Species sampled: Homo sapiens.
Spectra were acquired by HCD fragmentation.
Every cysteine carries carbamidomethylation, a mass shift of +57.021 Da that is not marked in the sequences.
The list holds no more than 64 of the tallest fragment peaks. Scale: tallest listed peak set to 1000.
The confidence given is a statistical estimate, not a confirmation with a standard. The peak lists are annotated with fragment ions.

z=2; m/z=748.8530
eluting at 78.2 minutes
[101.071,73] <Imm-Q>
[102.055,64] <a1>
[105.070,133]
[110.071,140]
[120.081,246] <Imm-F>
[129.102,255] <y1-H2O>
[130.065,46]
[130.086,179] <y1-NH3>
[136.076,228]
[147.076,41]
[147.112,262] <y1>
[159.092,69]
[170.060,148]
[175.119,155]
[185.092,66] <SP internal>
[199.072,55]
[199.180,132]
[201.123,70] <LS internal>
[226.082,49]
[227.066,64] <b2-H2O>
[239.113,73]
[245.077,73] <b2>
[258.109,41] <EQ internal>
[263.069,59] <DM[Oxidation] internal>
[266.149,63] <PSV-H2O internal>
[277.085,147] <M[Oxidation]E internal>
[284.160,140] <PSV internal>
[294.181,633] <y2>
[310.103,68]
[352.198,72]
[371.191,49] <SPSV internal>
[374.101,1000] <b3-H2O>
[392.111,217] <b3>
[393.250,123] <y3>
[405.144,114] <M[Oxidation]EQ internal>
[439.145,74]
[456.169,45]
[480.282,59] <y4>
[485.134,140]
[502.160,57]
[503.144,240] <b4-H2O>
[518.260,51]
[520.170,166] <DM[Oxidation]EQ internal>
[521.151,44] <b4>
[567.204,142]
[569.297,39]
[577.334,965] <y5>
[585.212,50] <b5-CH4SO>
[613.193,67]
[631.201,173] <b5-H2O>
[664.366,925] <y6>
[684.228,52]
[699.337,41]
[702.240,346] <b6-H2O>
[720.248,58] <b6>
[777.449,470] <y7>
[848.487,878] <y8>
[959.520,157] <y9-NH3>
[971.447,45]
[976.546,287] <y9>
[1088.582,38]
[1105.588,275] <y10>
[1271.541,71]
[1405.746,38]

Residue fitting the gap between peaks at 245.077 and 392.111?
That is a gap of 147.034, so it matches methionine (M) with oxidation (residue mass 147.035).

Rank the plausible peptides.
EDM[Oxidation]EQALSPSVFK
Confidence: very high, 99%

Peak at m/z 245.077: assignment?
Peak at m/z 245.077, assigned b2: the first 2 residues (ED), charge 1+.

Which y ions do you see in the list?
y1, y2, y3, y4, y5, y6, y7, y8, y9 and y10.